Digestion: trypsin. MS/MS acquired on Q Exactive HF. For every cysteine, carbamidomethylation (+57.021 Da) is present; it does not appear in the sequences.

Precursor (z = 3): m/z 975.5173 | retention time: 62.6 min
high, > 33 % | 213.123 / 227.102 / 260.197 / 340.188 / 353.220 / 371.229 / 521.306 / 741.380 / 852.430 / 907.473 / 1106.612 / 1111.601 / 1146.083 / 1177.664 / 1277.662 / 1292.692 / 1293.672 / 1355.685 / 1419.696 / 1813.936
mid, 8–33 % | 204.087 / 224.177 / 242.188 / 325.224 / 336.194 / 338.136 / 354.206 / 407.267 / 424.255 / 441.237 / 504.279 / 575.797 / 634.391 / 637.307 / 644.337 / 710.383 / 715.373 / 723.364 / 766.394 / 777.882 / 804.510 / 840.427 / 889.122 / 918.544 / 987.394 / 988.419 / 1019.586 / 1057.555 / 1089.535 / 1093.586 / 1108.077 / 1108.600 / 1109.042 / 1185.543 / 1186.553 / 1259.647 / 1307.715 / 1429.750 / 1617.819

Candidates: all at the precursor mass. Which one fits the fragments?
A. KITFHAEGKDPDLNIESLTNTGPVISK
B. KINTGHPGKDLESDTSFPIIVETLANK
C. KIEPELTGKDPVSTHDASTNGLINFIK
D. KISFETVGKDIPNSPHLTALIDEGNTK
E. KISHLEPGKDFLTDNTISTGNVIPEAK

C = KIEPELTGKDPVSTHDASTNGLINFIK.

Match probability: 99%
Labelled peaks:
b2-H2O 224.177
int. EP 227.102
b2 242.188
y2 260.197
int. IEP 340.188
b3-H2O 353.220
b3-NH3 354.206
b3 371.229
y3 407.267
int. PELT 441.237
y4-NH3 504.279
y4 521.306
y5 634.391
y13²⁺ 715.373
y7 804.510
y17²⁺ 907.473
y8 918.544
y9 1019.586
y20²⁺ 1057.555
b21²⁺ 1089.535
b10-H2O 1093.586
y10 1106.612
y21²⁺ 1108.077
b10 1111.601
b22²⁺ 1146.083
y11 1177.664
b24²⁺ 1259.647
y24²⁺ 1277.662
y12 1292.692
b12 1307.715
y13 1429.750
y15 1617.819
y17 1813.936